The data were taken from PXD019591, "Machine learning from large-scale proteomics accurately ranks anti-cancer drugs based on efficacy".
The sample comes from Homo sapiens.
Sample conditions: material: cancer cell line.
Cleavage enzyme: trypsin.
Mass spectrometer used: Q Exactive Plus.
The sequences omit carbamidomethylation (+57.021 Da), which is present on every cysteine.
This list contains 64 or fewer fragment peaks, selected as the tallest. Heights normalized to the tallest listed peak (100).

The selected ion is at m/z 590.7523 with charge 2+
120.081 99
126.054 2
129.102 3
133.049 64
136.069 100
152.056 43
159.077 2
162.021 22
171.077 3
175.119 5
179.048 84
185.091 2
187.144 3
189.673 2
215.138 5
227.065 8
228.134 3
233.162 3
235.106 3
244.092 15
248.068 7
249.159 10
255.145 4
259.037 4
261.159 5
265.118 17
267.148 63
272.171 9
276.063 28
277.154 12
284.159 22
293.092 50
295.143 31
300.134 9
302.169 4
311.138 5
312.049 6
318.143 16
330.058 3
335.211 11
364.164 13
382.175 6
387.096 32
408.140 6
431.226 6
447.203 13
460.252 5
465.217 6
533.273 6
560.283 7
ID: no confident match